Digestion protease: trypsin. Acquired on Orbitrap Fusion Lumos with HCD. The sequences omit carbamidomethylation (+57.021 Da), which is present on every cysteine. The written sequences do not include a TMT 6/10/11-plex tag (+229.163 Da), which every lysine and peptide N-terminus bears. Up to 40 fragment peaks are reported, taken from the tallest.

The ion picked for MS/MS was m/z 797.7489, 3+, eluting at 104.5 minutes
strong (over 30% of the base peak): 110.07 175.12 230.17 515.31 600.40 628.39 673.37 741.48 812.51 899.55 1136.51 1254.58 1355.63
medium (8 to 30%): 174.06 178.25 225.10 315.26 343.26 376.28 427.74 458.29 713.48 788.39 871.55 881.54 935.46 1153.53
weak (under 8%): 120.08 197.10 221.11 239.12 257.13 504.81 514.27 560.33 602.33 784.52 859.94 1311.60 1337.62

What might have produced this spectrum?
* IDGLIASHTTW(diox)FDAANLER (90%)

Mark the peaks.
175.12: y1, 602.33: y5, 673.37: y6, 788.39: y7, 935.46: y8, 1153.53: y9, 1254.58: y10, 1355.63: y11, 343.26: b1, 458.29: b2, 515.31: b3, 628.39: b4, 741.48: b5, 812.51: b6, 899.55: b7, 859.94: b13 2+, 514.27: y4-NH3, 1136.51: y9-NH3, 1337.62: y11-H2O, 881.54: b7-H2O, 560.33: b9-H2O 2+, 315.26: a1, 600.40: a4, 713.48: a5, 784.52: a6, 871.55: a7, 197.10: SH-CO internal, 221.11: HT-H2O internal, 225.10: SH internal, 239.12: HT internal, 257.13: AAN internal, 110.07: imm. H, 120.08: imm. F, 230.17: intact tag